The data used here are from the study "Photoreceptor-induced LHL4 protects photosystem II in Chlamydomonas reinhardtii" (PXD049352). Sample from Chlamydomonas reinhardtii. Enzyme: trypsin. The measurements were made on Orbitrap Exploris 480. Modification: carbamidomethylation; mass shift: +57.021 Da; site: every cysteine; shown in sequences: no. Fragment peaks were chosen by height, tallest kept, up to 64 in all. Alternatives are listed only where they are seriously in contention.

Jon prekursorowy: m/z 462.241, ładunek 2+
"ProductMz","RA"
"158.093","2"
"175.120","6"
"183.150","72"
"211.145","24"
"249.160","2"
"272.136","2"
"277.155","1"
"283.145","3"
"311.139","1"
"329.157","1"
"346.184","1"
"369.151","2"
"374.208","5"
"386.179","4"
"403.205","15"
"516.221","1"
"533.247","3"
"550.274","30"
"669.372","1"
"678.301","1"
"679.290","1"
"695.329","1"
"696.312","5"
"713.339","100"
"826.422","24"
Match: PIYFGGNR (prob. 99%)
Calculated mass: 922.4661 Da
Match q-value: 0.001
Source protein: Cytochrome f (petA, P23577)
Precursor neutral mass: 922.467 Da
Cleavage: one end was not made by the enzyme
Annotated peaks: 175.120 is y1 | 346.184 is y3 | 403.205 is y4 | 550.274 is y5 | 713.339 is y6 | 826.422 is y7 | 211.145 is b2 | 374.208 is b3 | 158.093 is y1-NH3 | 272.136 is y2-NH3 | 329.157 is y3-NH3 | 386.179 is y4-NH3 | 533.247 is y5-NH3 | 696.312 is y6-NH3 | 183.150 is a2 | 249.160 is internal IY-CO | 277.155 is internal IY | 283.145 is internal YF-CO | 311.139 is internal YF